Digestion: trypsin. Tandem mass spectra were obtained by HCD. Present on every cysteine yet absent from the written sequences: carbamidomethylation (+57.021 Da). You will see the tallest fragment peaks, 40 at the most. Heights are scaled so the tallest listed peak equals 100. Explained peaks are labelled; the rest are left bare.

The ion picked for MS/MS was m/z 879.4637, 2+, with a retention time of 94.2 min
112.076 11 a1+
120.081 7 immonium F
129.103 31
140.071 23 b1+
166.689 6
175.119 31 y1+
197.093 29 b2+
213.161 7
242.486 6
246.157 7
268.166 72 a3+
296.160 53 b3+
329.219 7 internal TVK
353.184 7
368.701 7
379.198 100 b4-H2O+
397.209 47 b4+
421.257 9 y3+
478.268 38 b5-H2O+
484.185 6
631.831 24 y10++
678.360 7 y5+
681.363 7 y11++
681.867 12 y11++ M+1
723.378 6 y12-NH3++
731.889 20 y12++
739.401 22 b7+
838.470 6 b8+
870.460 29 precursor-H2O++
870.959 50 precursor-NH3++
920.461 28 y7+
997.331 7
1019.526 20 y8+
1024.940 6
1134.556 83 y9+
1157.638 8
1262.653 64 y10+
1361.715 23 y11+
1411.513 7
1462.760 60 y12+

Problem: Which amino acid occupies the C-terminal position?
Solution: Arginine, written R.

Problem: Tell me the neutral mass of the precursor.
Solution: Using (m/z − 1.00728) × 2, the mass is 1756.913 Da.

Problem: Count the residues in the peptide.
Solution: Length: 15 residues.

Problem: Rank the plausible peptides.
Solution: (ac)-PGVTVKDVNQQEFVR
Confidence in the match: almost certain

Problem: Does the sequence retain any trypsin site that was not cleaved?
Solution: Missed cleavage count: 1; located after K6.

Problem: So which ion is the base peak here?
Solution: m/z: 379.198 | Ion: b4-H2O+ | Description: the first 4 residues (PGVT), charge 1+ after loss of water

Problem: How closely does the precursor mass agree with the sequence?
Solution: Error in ppm: +1.2 (calculated m/z 879.4627).

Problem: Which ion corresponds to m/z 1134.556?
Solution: The peak at m/z 1134.556 is assigned to y9+, which represents the last 9 residues (DVNQQEFVR), charge 1+.